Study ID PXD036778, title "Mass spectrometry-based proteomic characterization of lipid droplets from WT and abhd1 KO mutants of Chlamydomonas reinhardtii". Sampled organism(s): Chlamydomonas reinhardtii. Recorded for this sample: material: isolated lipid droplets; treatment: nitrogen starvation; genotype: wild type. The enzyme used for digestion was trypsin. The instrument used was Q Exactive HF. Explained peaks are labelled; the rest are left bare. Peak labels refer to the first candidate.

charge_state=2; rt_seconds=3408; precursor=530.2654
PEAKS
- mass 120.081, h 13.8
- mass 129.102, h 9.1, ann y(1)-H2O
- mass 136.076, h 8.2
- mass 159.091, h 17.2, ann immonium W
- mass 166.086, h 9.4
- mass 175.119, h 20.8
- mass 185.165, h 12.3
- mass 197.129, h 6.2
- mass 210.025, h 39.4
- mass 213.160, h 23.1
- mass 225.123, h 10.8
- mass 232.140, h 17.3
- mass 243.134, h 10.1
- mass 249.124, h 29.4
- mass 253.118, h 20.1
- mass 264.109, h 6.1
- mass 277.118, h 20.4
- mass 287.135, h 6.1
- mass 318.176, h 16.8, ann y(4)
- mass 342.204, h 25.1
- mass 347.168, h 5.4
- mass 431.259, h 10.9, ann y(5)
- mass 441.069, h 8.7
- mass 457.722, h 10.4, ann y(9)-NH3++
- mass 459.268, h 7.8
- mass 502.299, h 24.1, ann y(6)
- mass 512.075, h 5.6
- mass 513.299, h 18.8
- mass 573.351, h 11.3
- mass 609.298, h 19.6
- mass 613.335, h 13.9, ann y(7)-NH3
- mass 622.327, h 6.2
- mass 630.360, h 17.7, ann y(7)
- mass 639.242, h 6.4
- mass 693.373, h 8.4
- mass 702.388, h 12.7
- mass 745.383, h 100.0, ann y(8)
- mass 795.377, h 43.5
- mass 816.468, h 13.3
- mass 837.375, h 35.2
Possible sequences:
* GAWDQALGGGK - confident, 99%
Modifications: none
Chemical formula: C46H70N14O15
Monoisotopic mass: 1058.5145 Da
Explained intensity: 31%
Source protein: 3-oxo-5-alpha-steroid 4-dehydrogenase C-terminal domain-containing protein (CHLRE_17g720950v5, A8J6E6)
Observed mass: 1058.516 Da
Order not shown by the fragments: G1-W3, G8-K11